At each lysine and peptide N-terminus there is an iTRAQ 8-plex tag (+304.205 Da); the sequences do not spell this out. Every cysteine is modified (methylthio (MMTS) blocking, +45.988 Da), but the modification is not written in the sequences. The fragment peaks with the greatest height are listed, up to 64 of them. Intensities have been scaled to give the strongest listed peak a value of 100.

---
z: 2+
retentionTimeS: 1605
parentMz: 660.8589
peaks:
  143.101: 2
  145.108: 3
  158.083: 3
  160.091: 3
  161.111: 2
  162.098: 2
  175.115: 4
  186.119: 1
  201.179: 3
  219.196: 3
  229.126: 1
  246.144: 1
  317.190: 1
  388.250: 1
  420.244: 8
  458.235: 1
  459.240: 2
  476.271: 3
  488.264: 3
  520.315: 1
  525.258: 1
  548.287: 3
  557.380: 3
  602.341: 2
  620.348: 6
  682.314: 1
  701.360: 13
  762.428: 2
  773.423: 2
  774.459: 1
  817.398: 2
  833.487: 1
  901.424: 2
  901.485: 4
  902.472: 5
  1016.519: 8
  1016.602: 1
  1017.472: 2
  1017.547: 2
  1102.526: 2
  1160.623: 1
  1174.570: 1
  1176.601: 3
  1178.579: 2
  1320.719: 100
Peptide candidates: {"DQITAGNAAR": "90%"}
Formula: C47[13C]7H93N18[15N]O19 | Monoisotopic mass: 1319.7100 Da | Precursor mass error: -5.1 ppm | Intensity explained: 56% | Protein's organism: Homo sapiens | Measured neutral mass: 1319.703 Da | Order not fixed by the main ion series: I3-T4, G6-N7
Marked peaks: 1320.719 = precursor, 420.244 = b1, 175.115 = y1, 901.485 = y9, 488.264 = y5, 762.428 = b4, 773.423 = y8, 229.126 = y2-NH3, 317.190 = y3

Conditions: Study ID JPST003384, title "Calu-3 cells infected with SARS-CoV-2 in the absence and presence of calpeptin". The sample derives from Homo sapiens. The protease used was trypsin. MS used: TripleTOF 5600.